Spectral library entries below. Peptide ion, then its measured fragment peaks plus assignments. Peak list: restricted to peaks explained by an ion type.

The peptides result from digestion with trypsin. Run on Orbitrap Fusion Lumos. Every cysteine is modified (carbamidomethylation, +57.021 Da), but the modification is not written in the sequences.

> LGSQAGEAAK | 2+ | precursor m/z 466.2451
(101.07,11.0%) [imm. Q]
(127.05,2.3%) [GS-H2O internal]
(129.06,4.2%) [AG internal]
(129.10,18.7%) [y1-H2O]
(130.09,10.5%) [y1-NH3]
(143.12,21.1%) [a2]
(145.06,2.8%) [GS internal]
(147.11,22.8%) [y1]
(171.11,38.1%) [b2]
(198.09,4.7%) [SQ-H2O internal]
(200.14,3.9%) [y2-H2O]
(201.09,3.2%) [EA internal]
(216.10,17.5%) [SQ internal]
(218.15,15.9%) [y2]
(240.13,2.8%) [b3-H2O]
(255.11,5.1%) [GSQ-H2O internal]
(258.11,12.3%) [AGE internal]
(258.14,4.9%) [b3]
(273.12,5.5%) [GSQ internal]
(287.13,4.1%) [SQA internal]
(289.19,32.0%) [y3]
(328.67,11.0%) [y7-H2O++]
(329.14,12.2%) [AGEA internal]
(344.15,5.6%) [GSQA internal]
(372.19,7.5%) [y8-H2O++]
(372.68,6.6%) [y8-NH3++]
(400.70,14.3%) [y9-H2O++]
(418.23,5.1%) [y4]
(457.24,4.7%) [b5]
(475.25,58.2%) [y5]
(546.29,100.0%) [y6]
(656.34,4.6%) [y7-H2O]
(657.32,32.6%) [y7-NH3]
(674.34,14.0%) [y7]
(761.37,43.7%) [y8]
(800.38,8.5%) [y9-H2O]
(801.38,10.3%) [y9-NH3]
(818.40,93.9%) [y9]
Confidence in the match: almost certain